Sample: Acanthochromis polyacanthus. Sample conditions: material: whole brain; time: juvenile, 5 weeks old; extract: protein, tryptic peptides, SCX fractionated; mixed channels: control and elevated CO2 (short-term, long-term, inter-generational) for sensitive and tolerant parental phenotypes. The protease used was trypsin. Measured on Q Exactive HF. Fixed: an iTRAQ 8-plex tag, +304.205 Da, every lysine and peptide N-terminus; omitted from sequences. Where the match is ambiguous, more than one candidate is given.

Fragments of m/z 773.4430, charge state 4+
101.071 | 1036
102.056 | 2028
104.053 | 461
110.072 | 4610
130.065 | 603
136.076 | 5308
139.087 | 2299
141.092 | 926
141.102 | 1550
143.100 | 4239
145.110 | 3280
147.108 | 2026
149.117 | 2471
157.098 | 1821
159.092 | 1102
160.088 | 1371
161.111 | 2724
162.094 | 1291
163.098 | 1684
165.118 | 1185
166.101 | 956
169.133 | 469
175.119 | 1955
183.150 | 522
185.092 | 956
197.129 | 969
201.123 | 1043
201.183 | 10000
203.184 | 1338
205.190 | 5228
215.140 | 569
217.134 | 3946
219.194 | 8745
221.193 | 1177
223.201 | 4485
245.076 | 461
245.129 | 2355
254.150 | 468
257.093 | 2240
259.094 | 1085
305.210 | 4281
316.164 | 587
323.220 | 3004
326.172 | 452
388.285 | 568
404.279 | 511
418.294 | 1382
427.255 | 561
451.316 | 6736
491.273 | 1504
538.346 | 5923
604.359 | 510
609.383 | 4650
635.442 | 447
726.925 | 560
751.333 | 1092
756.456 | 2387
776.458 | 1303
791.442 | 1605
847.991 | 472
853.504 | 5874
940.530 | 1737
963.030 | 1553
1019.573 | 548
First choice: TSLEGKIDELTELLSPFASK
P(correct): 99%
PTMs: only the fixed ones
Mass error: -6.4 ppm
Bond coverage: 11 of 19
Protein: Apolipoprotein Eb (A0A3Q1F5C2)
Protein's organism: Acanthochromis polyacanthus
Residues the ladder does not order: T1-D8, T11-E12
Annotated peaks:
ion	m/z
y1	451.316
y2	538.346
y3	609.383
y4	756.456
y5	853.504
y5++	427.255
y6	940.530
b8++	726.925
b9++	791.442
b10++	847.991
b12++	963.030
b13++	1019.573
b6-NH3++	604.359
internal-PFA	316.164
E immonium	102.056
cleaved tag	305.210